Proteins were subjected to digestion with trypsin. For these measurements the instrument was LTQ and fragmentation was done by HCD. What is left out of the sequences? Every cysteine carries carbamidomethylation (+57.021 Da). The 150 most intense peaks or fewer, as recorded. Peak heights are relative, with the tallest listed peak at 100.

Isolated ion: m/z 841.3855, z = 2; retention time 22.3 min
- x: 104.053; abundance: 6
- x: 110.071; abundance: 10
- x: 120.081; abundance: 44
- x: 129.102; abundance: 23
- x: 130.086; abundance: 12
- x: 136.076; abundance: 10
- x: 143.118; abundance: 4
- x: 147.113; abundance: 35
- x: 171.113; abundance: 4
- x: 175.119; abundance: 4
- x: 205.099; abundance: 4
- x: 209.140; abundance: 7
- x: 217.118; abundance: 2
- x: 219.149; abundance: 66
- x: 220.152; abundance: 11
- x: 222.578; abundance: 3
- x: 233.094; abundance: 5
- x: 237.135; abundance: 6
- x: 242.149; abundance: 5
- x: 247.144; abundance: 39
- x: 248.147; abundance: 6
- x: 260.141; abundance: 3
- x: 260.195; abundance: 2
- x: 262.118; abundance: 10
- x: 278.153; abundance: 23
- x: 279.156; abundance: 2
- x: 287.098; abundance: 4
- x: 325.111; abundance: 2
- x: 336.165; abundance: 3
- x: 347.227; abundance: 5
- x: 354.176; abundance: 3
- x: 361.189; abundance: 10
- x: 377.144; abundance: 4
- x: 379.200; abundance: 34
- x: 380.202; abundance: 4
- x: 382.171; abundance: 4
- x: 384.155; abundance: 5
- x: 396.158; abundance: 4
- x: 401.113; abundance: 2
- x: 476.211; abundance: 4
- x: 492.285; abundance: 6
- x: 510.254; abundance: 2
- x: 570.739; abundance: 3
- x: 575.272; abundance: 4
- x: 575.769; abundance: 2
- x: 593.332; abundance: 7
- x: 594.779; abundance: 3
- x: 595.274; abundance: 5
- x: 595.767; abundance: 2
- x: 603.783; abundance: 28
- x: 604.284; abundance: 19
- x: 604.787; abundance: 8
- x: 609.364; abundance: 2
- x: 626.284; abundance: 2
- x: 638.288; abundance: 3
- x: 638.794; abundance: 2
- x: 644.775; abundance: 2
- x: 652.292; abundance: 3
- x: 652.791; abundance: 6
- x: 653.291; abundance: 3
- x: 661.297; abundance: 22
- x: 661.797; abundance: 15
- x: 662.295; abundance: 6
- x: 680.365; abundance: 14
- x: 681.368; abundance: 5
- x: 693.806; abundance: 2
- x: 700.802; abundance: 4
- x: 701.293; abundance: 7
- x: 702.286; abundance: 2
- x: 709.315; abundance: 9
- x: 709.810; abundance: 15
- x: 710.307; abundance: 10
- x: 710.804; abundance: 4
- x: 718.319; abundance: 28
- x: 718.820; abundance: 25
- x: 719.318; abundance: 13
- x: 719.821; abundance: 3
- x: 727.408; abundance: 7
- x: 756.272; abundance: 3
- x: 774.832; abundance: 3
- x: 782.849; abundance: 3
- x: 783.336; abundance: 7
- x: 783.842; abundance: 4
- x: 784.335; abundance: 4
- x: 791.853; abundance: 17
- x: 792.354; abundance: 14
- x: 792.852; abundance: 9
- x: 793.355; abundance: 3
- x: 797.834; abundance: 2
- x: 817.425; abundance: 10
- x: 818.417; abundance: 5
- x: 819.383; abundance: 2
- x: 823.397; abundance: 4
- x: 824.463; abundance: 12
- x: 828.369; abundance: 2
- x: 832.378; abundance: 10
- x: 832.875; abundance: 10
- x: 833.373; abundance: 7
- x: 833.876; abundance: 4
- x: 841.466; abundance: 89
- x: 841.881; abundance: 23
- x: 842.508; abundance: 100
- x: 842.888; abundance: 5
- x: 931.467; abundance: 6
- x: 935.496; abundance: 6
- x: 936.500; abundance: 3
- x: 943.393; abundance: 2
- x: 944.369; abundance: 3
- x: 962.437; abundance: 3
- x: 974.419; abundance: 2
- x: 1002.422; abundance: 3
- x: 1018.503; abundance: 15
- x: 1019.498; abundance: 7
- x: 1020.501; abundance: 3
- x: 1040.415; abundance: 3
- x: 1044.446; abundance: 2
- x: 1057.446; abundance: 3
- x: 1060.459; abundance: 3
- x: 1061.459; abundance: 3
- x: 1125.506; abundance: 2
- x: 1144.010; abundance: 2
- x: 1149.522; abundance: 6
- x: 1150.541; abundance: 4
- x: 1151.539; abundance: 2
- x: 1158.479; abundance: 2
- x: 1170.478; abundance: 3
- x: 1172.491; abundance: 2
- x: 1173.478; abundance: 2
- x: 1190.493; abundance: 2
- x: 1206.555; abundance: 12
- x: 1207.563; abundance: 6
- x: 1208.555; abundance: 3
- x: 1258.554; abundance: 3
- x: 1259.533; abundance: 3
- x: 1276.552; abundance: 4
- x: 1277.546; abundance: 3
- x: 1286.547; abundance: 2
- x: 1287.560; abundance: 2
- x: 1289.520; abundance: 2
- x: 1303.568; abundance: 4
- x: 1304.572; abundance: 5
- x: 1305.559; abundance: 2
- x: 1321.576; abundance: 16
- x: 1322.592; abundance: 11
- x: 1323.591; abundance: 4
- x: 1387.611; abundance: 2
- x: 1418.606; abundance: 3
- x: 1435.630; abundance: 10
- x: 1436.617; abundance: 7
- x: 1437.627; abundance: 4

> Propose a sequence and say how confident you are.
VFNN[Deamidated]GMSNHSTITMK
Probability correct: 99%

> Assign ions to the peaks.
104.053: M immonium, 110.071: H immonium, 120.081: F immonium, 129.102: y1-H2O+, 130.086: y1-NH3+, 147.113: y1+, 205.099: int TM-CO, 219.149: a2+, 220.152: a2+ isotope, 233.094: int TM, 247.144: b2+, 248.147: b2+ isotope, 260.141: y2-H2O+, 262.118: int FN, 278.153: y2+, 279.156: y2+ isotope, 287.098: int NN[Deamidated]G, 361.189: b3+, 377.144: int FNN[Deamidated], 379.200: y3+, 380.202: y3+ isotope, 476.211: b4+, 492.285: y4+, 575.272: y10++, 575.769: y10++ isotope, 593.332: y5+, 594.779: y11-H2O++, 595.274: y11-NH3++, 603.783: y11++, 604.284: y11++ isotope, 604.787: y11++ 2nd isotope, 652.292: b12++, 661.297: y12++, 661.797: y12++ isotope, 662.295: y12++ 2nd isotope, 680.365: y6+, 681.368: y6+ isotope, 693.806: b13-H2O++, 709.315: y13-H2O++, 709.810: y13-NH3++, 710.307: y13-NH3++ isotope, 710.804: y13-NH3++ 2nd isotope, 718.319: y13++, 718.820: y13++ isotope, 719.318: y13++ 2nd isotope, 719.821: y13++ 3rd isotope, 782.849: y14-H2O++, 783.336: y14-NH3++, 783.842: y14-NH3++ isotope, 791.853: y14++, 792.354: y14++ isotope, 792.852: y14++ 2nd isotope, 793.355: y14++ 3rd isotope, 817.425: y7+, 832.378: precursor-H2O++, 832.875: precursor-H2O++ isotope, 833.373: precursor-H2O++ 2nd isotope, 833.876: precursor-H2O++ 3rd isotope, 931.467: y8+, 1018.503: y9+, 1019.498: y9+ isotope, 1020.501: y9+ 2nd isotope, 1190.493: b11+, 1206.555: y11+, 1207.563: y11+ isotope, 1286.547: b12-NH3+, 1287.560: b12-NH3+ isotope, 1303.568: b12+, 1304.572: y12-NH3+, 1321.576: y12+, 1418.606: y13-NH3+, 1435.630: y13+

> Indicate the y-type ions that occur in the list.
y1, y2, y3, y4, y5, y6, y7, y8, y9, y10, y11, y12, y13 and y14.